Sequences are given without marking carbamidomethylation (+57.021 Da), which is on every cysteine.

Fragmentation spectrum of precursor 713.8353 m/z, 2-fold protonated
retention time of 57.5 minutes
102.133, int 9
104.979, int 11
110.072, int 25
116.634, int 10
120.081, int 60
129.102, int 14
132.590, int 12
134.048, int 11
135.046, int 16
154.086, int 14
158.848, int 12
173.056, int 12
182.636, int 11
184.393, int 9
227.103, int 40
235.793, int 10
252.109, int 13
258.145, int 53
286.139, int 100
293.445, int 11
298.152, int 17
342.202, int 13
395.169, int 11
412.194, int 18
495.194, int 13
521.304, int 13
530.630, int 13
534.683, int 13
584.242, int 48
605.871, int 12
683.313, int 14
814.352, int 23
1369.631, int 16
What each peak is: 110.072: imm H, 173.056: b2, 252.109: internal-NH, 258.145: a3, 286.139: b3, 298.152: y3, 342.202: internal-LLD, 395.169: y4-17, 412.194: y4, 584.242: y6, 683.313: y7, 814.352: y8
Proposed peptide: DGLLDVMVGDNHAA, probability 99%
Modifications: none
Monoisotopic mass: 1425.6558 Da
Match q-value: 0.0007
Source protein: Mucin-2 (Fcgbpl1, E9PVG8)
Location: 2529-2542
Taxon: Mus musculus
Measured neutral mass: 1425.656 Da

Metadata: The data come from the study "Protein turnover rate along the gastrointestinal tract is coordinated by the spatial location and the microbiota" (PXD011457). Material from Mus musculus was analysed. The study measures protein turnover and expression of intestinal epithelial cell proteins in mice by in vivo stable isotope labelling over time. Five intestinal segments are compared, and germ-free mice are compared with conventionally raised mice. Recorded for this sample: treatment: germ-free. Proteolysis was carried out with trypsin. Fragment ions were generated by HCD.